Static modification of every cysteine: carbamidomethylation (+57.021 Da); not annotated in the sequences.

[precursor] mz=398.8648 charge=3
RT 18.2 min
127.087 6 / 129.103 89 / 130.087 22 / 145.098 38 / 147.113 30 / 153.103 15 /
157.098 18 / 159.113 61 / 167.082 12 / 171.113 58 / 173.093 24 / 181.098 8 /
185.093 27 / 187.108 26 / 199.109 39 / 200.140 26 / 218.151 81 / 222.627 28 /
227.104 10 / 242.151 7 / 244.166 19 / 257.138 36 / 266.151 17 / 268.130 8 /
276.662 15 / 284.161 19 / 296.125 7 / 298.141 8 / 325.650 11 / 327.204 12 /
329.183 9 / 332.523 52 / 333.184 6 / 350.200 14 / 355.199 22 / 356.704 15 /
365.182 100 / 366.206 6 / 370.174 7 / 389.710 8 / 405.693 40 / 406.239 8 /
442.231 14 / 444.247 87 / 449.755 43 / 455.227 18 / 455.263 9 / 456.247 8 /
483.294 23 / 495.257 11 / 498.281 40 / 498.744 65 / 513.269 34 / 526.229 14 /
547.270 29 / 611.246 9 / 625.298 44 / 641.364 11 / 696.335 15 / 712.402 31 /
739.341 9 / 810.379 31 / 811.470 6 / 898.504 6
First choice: TPSVAKS[+79.9663]PEAK, 0.99
Modifications: phosphorylation on S7
Formula: C48H84N13O20P
Precursor error: +2.7 ppm
Explained intensity: 78%
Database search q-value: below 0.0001
From protein: Ena/VASP-like protein (EVL, Q9UI08)
Position in protein: 343-353
Organism: Homo sapiens
Order taken from the database: P8-E9
Fragment ions:
127.087 6 ? / 129.103 89 y1-H2O+ / 130.087 22 y1-NH3+ / 145.098 38 ? / 147.113 30 y1+ / 153.103 15 ? /
157.098 18 PS-CO internal / 159.113 61 SV-CO internal / 167.082 12 PS-H2O internal / 171.113 58 a2+ / 173.093 24 ? / 181.098 8 b2-H2O+ /
185.093 27 PS internal / 187.108 26 SV internal / 199.109 39 b2+ / 200.140 26 y2-H2O+ / 218.151 81 y2+ / 222.627 28 y4++ /
227.104 10 PE internal / 242.151 7 ? / 244.166 19 ? / 257.138 36 y5-H3PO4++ / 266.151 17 ? / 268.130 8 b3-H2O+ /
276.662 15 ? / 284.161 19 b6-NH3++ / 296.125 7 ? / 298.141 8 PEA internal / 325.650 11 ? / 327.204 12 ? /
329.183 9 y3-H2O+ / 332.523 52 ? / 333.184 6 ? / 350.200 14 ? / 355.199 22 PSVA internal / 356.704 15 y7-H3PO4++ /
365.182 100 y10+++ / 366.206 6 precursor-H3PO4+++ / 370.174 7 y6++ / 389.710 8 ? / 405.693 40 y7++ / 406.239 8 y8-H3PO4++ /
442.231 14 ? / 444.247 87 y4+ / 449.755 43 y9-H3PO4++ / 455.227 18 y8++ / 455.263 9 ? / 456.247 8 b5+ /
483.294 23 PSVAK internal / 495.257 11 ? / 498.281 40 y10-H3PO4++ / 498.744 65 y9++ / 513.269 34 y5-H3PO4+ / 526.229 14 ? /
547.270 29 y10++ / 611.246 9 y5+ / 625.298 44 ? / 641.364 11 y6-H3PO4+ / 696.335 15 ? / 712.402 31 y7-H3PO4+ /
739.341 9 y6+ / 810.379 31 y7+ / 811.470 6 y8-H3PO4+ / 898.504 6 y9-H3PO4+

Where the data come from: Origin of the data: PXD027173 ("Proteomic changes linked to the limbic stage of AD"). organism=Homo sapiens. Experimental condition: material: brain tissue, perirhinal cortex; clinical group: Alzheimer's disease (Braak stage III-IV); extract: Fe(III)-IMAC phosphopeptide enrichment. For digestion, trypsin was used. The measurements used Q Exactive HF as the mass spectrometer and HCD for fragmentation.